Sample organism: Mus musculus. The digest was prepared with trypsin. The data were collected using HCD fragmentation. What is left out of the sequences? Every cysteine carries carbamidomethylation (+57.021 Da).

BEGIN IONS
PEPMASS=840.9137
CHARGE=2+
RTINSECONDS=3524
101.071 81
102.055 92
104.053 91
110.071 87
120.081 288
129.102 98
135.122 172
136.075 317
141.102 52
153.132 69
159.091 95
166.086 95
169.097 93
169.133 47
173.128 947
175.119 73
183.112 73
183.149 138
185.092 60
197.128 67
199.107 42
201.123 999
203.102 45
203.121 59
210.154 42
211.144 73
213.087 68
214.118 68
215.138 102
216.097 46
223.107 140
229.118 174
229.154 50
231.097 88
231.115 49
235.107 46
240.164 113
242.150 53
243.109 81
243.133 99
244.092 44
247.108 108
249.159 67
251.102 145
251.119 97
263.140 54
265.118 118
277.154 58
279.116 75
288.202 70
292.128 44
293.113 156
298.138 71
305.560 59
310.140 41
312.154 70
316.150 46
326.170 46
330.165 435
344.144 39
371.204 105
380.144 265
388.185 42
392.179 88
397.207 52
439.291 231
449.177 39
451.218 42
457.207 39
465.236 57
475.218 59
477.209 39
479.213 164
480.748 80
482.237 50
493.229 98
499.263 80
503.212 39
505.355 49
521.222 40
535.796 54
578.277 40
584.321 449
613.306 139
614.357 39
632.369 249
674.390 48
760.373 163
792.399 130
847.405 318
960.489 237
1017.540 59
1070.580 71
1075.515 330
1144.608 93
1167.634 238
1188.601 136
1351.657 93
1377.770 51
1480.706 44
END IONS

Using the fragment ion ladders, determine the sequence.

Precursor at m/z 840.9137 and 2+, hence neutral mass 1679.813 Da.

Reading from the C-terminal end, the y series starts at water plus a proton (19.018):
y1 153.132: +134.114 = K(+6.02)
y2 240.164: +87.032 = S
y3 371.204: +131.040 = M
y4 499.263: +128.059 = Q
y5 613.306: +114.043 = N
y6 760.373: +147.067 = F
y7 847.405: +87.032 = S
y8 960.489: +113.084 = L/I
y9 1075.515: +115.026 = D
y10 1188.601: +113.086 = L/I
y11 1351.657: +163.056 = Y
y12 1480.706: +129.049 = E
Remainder from the last y ion to MH+: 200.11 = a gap that may be L/I + S, or T + V (this step gives no order)

b series, N-terminal end first, starting from the mass of a proton (1.007):
b2 201.123: +200.116 = a gap that may be L/I + S, or T + V (this step gives no order)
b3 330.165: +129.042 = E
b4 493.229: +163.064 = Y

Together the steps give <200.116>EYLDLSFNQMSK(+6), with each open stretch written as its mass. L is written for L/I.

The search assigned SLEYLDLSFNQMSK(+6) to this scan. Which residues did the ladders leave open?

SL accounts for the 200.116 gap (calc. 200.116).
Peptide mass: 1679.817 Da (calculated).

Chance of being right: 0.99
Marked peaks: 153.132 -> y1; 240.164 -> y2; 371.204 -> y3; 499.263 -> y4; 613.306 -> y5; 760.373 -> y6; 847.405 -> y7; 960.489 -> y8; 480.748 -> y8++; 1075.515 -> y9; 1188.601 -> y10; 1351.657 -> y11; 1480.706 -> y12; 201.123 -> b2; 330.165 -> b3; 493.229 -> b4; 135.122 -> y1-H2O; 482.237 -> y4-NH3; 183.112 -> b2-H2O; 312.154 -> b3-H2O; 475.218 -> b4-H2O; 173.128 -> a2; 465.236 -> a4; 215.138 -> int. LE-CO; 229.118 -> int. LD; 235.107 -> int. SF; 243.109 -> int. NQ; 243.133 -> int. LE; 249.159 -> int. YL-CO; 265.118 -> int. EY-CO; 277.154 -> int. YL; 293.113 -> int. EY; 298.138 -> int. DLS-H2O; 316.150 -> int. DLS; 392.179 -> int. YLD; 477.209 -> int. SFNQ; 521.222 -> int. EYLD; 101.071 -> imm Q; 102.055 -> imm E; 104.053 -> imm M; 120.081 -> imm F; 136.075 -> imm Y